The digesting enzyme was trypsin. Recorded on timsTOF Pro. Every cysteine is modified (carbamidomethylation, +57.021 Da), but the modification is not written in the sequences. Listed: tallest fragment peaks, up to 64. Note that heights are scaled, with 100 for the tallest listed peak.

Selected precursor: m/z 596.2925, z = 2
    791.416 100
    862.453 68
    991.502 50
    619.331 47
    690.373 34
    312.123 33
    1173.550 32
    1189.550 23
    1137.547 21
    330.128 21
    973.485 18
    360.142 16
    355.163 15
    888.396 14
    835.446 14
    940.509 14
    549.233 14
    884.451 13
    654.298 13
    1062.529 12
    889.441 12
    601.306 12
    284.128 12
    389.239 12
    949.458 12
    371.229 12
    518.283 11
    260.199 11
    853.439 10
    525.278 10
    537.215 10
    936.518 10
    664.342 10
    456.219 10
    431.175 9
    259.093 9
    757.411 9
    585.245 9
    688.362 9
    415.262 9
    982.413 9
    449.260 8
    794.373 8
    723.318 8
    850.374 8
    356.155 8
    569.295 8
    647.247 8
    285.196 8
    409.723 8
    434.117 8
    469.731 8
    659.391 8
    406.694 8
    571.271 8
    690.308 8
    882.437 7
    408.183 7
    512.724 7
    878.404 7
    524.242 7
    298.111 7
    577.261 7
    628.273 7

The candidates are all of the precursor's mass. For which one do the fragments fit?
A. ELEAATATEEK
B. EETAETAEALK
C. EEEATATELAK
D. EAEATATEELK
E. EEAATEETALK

The answer is D, EAEATATEELK. b and y ions with a match: 2 for A, 5 for B, 2 for C, 10 for D and 7 for E.

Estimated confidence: very high
Interpreted peaks: 260.199 [y2], 389.239 [y3], 518.283 [y4], 619.331 [y5], 690.373 [y6], 791.416 [y7], 862.453 [y8], 991.502 [y9], 1062.529 [y10], 330.128 [b3], 371.229 [y3-H2O], 973.485 [y9-H2O], 312.123 [b3-H2O], 259.093 [internal EE], 360.142 [internal TEE], 431.175 [internal ATEE]